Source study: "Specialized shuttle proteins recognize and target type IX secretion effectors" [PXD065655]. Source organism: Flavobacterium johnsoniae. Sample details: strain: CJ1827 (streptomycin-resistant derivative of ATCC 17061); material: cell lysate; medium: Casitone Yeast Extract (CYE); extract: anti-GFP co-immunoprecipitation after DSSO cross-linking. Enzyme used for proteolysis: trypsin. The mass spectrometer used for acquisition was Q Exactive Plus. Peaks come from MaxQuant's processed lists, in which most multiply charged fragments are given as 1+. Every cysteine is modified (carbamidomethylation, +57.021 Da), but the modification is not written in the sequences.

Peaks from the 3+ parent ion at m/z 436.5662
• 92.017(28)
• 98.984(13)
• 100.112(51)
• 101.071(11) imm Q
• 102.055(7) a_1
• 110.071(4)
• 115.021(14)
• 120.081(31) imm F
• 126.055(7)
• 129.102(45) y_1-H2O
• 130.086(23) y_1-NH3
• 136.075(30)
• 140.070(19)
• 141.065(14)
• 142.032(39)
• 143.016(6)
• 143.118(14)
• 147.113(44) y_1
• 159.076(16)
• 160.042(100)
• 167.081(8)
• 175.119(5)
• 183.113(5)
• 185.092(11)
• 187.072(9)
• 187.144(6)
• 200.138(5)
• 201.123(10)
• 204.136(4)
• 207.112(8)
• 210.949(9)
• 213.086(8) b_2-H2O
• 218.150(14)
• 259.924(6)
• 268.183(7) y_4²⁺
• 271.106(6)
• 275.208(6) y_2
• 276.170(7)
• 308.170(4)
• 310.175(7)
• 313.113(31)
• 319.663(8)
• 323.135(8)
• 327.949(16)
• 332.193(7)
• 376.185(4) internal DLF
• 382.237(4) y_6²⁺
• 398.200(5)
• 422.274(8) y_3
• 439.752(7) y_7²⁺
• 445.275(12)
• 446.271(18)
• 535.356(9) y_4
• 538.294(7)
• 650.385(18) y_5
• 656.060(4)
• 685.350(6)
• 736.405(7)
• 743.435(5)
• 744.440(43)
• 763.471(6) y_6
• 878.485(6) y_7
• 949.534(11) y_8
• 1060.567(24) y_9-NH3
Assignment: ETQADLDLFKK (confidence 0.99)
Modifications: none; Explained intensity: 30%; Bond coverage: 8 of 10; Neutral mass: 1306.677 Da; Stretches of unproven order: E1-Q3